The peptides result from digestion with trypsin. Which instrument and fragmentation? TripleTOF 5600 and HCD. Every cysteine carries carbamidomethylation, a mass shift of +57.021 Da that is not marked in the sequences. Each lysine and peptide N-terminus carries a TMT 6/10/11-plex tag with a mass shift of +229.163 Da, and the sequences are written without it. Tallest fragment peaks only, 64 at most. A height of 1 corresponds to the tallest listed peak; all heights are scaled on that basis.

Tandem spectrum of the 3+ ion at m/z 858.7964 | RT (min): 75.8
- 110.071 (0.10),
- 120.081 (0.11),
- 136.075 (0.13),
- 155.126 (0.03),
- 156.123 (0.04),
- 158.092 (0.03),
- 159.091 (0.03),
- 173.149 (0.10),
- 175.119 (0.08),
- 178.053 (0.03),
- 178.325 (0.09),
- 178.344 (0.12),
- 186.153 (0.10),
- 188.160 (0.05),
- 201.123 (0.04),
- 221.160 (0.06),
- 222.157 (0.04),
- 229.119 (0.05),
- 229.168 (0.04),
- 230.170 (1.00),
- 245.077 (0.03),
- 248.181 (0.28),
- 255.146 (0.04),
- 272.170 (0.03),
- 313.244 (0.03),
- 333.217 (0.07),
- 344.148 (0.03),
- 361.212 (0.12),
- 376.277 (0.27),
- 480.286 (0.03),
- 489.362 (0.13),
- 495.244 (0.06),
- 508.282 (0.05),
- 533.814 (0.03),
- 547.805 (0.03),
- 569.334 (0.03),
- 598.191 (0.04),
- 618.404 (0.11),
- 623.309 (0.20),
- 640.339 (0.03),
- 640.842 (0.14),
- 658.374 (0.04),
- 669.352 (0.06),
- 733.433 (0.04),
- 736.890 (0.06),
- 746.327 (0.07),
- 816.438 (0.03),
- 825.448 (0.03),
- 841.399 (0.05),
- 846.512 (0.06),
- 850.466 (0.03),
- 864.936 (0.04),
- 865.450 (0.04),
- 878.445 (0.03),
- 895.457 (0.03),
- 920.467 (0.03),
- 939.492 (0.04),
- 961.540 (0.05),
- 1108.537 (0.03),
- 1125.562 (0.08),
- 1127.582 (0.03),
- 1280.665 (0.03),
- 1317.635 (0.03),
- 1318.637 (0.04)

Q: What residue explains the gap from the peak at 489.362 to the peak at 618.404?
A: The distance between the peaks is 129.042, which fits the residue mass of glutamate (E), 129.043.

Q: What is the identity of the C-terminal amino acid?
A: Lysine (K)

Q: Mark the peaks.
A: 376.277 is y(1), 489.362 is y(2), 618.404 is y(3), 733.433 is y(4), 846.512 is y(5), 961.540 is y(6), 361.212 is b(1), 508.282 is b(2), 623.309 is b(3), 547.805 is b(5)^2, 1280.665 is b(7), 640.842 is b(7)^2, 669.352 is b(8)^2, 864.936 is b(11)^2, 333.217 is a(1), 480.286 is a(2), 344.148 is int. DLD, 658.374 is int. DKNA, 120.081 is imm(F), 136.075 is imm(Y), 230.170 is whole tag

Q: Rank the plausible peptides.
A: MFDKNADGYIDLDELK (prob. 99%)

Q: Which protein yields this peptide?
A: Troponin C, slow skeletal and cardiac muscles (TNNC1, P63316), residues 103 to 118.

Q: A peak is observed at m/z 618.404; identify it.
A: The signal at m/z 618.404 corresponds to y(3), namely the last 3 residues (ELK), charge 1+.

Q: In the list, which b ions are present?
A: b1, b2, b3, b5, b7, b8 and b11.